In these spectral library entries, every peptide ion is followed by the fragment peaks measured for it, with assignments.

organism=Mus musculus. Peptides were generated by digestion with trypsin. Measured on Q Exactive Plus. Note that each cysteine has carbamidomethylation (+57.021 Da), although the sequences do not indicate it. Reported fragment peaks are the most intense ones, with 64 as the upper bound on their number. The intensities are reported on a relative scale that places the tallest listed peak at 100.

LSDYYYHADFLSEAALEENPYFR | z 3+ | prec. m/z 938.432
954.432|100.00 <y7>
1067.517|63.23 <y8>
582.304|58.30 <y4>
825.390|55.47 <y6>
1208.634|54.30
696.344|51.71 <y5>
1138.558|41.28 <y9>
1209.623|38.60
1275.538|28.00 <b10>
1321.712|24.71
1468.786|22.62
1207.629|22.50
235.074|21.85
217.081|20.61 <internal-SE>
288.118|19.49 <internal-SEA>
1388.616|18.41 <b11>
1569.832|14.78
322.188|13.65 <y2>
1458.642|8.65
1469.769|8.62
1570.862|8.57
242.112|8.11
1320.688|8.04
1210.605|7.88
614.269|7.75
215.138|7.32 <internal-LE-CO>
389.145|6.74
1676.733|6.67
243.134|6.49 <internal-LE>
1253.556|6.43
936.422|6.31 <y7-H2O>
536.305|6.20
834.374|6.19
1014.476|6.12
1252.605|5.98
1425.686|5.98
1037.563|5.94
1248.567|5.89
294.181|5.88
217.134|5.48
543.233|5.47
536.221|5.32
942.398|5.18 <b7>
407.161|4.96
241.082|4.77 <internal-EE-H2O>
323.917|4.75
259.092|4.63 <internal-EE>
272.122|4.58 <internal-EAA>
201.123|4.55 <b2>
679.329|4.54
306.113|4.51
565.271|4.51 <y4-NH3>
233.165|4.42
211.145|4.23
270.106|3.98 <internal-SEA-H2O>
Estimated confidence: confident